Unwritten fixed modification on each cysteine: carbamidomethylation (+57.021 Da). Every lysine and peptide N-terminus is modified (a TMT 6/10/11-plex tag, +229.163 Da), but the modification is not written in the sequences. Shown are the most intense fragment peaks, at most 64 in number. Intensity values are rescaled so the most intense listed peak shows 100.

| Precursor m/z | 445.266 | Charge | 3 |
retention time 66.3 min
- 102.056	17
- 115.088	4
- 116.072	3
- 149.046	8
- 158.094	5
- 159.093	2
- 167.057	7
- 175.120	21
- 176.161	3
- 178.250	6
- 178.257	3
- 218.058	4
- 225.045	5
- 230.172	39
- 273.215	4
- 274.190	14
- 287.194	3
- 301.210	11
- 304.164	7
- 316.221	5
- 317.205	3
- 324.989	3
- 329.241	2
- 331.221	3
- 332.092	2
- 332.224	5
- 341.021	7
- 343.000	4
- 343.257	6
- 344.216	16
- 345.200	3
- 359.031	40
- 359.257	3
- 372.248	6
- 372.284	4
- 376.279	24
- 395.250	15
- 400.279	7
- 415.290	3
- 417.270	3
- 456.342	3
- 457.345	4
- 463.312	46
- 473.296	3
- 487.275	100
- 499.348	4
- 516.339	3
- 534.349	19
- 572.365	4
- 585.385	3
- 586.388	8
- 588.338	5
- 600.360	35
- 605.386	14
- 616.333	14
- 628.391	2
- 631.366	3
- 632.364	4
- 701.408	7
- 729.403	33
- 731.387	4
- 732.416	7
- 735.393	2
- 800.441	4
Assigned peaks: 102.056 -> imm. E, 230.172 -> cleaved tag, 273.215 -> a1, 301.210 -> b1, 345.200 -> y8(3+), 372.248 -> b2, 376.279 -> y1, 463.312 -> y2, 487.275 -> b3, 516.339 -> y3-H2O, 534.349 -> y3, 572.365 -> a4, 600.360 -> b4, 605.386 -> y4, 701.408 -> a5, 729.403 -> b5, 800.441 -> b6
Peptide matches:
* AADIEAASK, 0.99
Modified residues: only the fixed ones
Formula: C52[13C]8H102N12[15N]2O19
Protein's organism: Desulfitobacterium hafniense
Observed mass: 1332.776 Da
Residues whose order the peaks leave open: none

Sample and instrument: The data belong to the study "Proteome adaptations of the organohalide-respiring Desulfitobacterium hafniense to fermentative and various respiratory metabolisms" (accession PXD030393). This sample is of Desulfitobacterium hafniense DCB-2 origin. The sample: strain: DCB-2; material: cells; extract: OFF-Gel peptide fraction; fraction: 01. The digest was prepared with trypsin. Peptides were fragmented with HCD and the spectra were recorded on Orbitrap Fusion Lumos.